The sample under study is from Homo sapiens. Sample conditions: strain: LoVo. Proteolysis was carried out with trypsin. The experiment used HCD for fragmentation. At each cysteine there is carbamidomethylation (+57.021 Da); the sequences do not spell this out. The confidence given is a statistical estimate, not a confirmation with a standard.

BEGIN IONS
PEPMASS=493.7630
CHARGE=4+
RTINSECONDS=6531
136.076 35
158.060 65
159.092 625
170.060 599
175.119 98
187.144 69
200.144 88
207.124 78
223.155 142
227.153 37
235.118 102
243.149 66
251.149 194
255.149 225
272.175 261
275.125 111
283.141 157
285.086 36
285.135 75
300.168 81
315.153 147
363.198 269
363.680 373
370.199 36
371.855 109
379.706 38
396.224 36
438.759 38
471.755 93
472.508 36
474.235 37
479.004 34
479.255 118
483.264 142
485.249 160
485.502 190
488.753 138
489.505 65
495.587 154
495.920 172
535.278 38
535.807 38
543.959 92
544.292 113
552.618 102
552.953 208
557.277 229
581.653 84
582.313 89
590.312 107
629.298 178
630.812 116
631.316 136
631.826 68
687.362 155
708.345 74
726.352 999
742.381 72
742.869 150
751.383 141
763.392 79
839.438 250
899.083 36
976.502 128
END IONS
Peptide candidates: {"[Carbamyl]-WLKQLFHHLPHETSR": "99%"}
Mods: carbamylation on the N-terminus | Formula: C91H134N28O22 | Explained intensity: 62% | Bonds covered: 12 of 14 | Protein match: E3 SUMO-protein ligase RanBP2 (RANBP2, P49792) | Protein's organism: Homo sapiens | Neutral mass: 1971.023 Da
Ions assigned: {"y1": 175.119, "y3": 363.198, "y5": 629.298, "y5 2+": 315.153, "y6": 726.352, "y6 2+": 363.680, "y7": 839.438, "y8": 976.502, "y8 2+": 488.753, "y9 2+": 557.277, "y9 3+": 371.855, "y10 2+": 630.812, "y11 2+": 687.362, "y12 2+": 751.383, "y13 3+": 543.959, "y14 3+": 581.653, "b4 2+": 300.168, "y4-H2O": 474.235, "y6-H2O": 708.345, "y12-H2O 2+": 742.381, "y12-NH3 2+": 742.869, "b4-NH3": 582.313, "p-NH3 4+": 489.505, "int PH-CO": 207.124, "int HL-CO": 223.155, "int PH": 235.118, "int HL": 251.149, "int HH": 275.125, "int FH": 285.135, "int LFHH": 535.278, "immonium W": 159.092, "y13 3+ isotope": 544.292, "y10 2+ isotope": 631.316}